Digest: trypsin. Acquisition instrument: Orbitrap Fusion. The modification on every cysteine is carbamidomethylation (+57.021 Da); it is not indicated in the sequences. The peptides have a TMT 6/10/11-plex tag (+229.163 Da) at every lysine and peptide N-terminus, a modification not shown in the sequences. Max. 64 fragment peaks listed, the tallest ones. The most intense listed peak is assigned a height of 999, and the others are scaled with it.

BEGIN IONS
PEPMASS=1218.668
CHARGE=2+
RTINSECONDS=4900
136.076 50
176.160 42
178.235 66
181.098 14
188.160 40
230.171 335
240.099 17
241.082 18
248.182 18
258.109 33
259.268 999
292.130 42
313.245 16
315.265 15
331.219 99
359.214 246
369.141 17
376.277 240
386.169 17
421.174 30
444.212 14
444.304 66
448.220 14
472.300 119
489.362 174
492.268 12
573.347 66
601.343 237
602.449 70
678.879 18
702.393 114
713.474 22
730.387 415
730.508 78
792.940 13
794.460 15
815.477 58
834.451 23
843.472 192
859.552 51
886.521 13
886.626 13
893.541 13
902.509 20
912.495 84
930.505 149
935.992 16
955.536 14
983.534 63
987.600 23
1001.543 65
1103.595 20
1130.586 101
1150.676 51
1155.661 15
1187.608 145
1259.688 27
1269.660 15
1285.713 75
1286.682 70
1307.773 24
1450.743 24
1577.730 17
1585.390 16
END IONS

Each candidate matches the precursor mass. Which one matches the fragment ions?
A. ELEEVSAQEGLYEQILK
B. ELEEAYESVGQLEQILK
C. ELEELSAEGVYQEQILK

Option C.

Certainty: confident
Identified fragments: y(1) 376.277, y(2) 489.362, y(3) 602.449, y(4) 730.508, y(5) 859.552, y(7) 1150.676, b(1) 359.214, b(2) 472.300, b(3) 601.343, b(4) 730.387, b(5) 843.472, b(6) 930.505, b(7) 1001.543, b(8) 1130.586, b(9) 1187.608, b(10) 1286.682, y(4)-NH3 713.474, b(6)-H2O 912.495, b(7)-H2O 983.534, a(1) 331.219, a(2) 444.304, a(3) 573.347, a(4) 702.393, a(5) 815.477, a(6) 902.509, internal QE-H2O 240.099, internal QE 258.109, internal YQ 292.130, internal QEQ 386.169, internal YQE 421.174, internal GVYQ 448.220, Imm-Y 136.076, tag ion 230.171